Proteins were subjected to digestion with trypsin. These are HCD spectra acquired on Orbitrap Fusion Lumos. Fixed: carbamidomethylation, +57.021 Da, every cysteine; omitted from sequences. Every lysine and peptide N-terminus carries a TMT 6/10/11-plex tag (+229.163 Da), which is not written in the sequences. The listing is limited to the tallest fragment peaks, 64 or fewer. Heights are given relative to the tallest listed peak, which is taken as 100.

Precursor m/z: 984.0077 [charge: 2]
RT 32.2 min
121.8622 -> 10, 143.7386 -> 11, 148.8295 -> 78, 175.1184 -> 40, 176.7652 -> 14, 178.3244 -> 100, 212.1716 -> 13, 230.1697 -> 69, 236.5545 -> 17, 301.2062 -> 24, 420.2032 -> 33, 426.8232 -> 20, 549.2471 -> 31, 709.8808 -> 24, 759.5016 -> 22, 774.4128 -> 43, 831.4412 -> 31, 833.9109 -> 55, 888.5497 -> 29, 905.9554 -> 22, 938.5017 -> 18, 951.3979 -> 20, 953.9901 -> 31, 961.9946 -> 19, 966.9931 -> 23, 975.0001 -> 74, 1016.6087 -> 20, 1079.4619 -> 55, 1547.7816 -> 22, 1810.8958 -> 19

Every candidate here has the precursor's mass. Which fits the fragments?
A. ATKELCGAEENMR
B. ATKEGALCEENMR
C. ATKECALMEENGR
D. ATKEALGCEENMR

B - ATKEGALCEENMR. Matching b and y ions: 11 for A, 13 for B, 6 for C and 11 for D.

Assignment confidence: almost certain
Annotated peaks:
y1 +R 175.1184
y3 +NM 420.2032
y4 +E 549.2471
y7 +LCE 951.3979
y9 +GA 1079.4619
y12++ +TKE 833.9109
b1 +A 301.2062
b3 +TK 759.5016
b4 +E 888.5497
b6 +GA 1016.6087
b9++ +LCE 709.8808
b10++ +E 774.4128
b11++ +N 831.4412
y11-H2O 1547.7816
precursor-H2O++ 975.0001
cleaved tag 230.1697